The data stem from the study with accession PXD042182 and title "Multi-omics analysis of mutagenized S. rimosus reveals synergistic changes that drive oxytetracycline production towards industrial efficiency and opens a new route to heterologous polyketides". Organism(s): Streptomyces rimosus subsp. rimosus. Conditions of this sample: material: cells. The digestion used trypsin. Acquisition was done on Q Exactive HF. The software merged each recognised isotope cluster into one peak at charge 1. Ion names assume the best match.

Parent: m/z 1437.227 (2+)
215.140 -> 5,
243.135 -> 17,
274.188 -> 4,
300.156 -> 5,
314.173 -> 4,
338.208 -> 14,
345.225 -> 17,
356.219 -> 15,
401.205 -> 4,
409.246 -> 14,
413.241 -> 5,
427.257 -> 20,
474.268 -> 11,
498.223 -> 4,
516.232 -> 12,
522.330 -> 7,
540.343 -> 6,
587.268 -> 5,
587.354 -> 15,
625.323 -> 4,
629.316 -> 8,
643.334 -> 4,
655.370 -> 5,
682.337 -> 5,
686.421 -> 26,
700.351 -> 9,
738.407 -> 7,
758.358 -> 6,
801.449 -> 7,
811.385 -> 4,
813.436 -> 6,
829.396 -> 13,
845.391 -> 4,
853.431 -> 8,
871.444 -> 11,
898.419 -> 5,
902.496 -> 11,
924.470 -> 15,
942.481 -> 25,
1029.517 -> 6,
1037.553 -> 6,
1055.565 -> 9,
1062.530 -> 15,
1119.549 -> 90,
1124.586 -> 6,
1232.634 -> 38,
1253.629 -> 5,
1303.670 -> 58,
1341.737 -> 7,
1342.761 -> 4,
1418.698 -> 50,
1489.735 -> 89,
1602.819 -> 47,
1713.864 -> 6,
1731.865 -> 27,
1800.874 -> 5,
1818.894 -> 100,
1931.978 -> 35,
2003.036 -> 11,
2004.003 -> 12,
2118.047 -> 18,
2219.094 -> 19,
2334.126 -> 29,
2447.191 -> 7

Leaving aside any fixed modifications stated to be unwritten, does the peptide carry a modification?
Yes, the following: carbamidomethylation on C19.

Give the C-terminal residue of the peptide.
Arginine, symbol R.

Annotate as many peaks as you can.
215.140 (a2), 243.135 (b2), 274.188 (y2), 300.156 (internal-ALD), 314.173 (internal-EIA), 338.208 (b3-H2O), 345.225 (y3), 356.219 (b3), 401.205 (internal-ALDT), 409.246 (b4-H2O), 413.241 (internal-LALD), 427.257 (b4), 474.268 (y4), 522.330 (b5-H2O), 540.343 (b5), 587.354 (y5), 655.370 (b6), 686.421 (y6), 738.407 (b7-H2O), 801.449 (y7), 853.431 (b8-H2O), 871.444 (b8), 902.496 (y8), 924.470 (b9-H2O), 942.481 (b9), 1037.553 (b10-H2O), 1055.565 (b10), 1062.530 (y9), 1119.549 (y10), 1124.586 (b11-H2O), 1232.634 (y11), 1253.629 (b12-H2O), 1303.670 (y12), 1418.698 (y13), 1489.735 (y14), 1602.819 (y15), 1713.864 (y16-H2O), 1731.865 (y16), 1800.874 (y17-H2O), 1818.894 (y17), 1931.978 (y18), 2118.047 (y20), 2219.094 (y21), 2334.126 (y22), 2447.191 (y23)

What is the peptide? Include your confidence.
ELLALDTDALSEIADALGC(+57.02)TDVLEAVR
ID confidence: confident, 99%

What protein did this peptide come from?
tRNA adenosine deaminase-associated protein (SRIMR7_18405, A0ABY3Z6Q4), residues 153 to 179.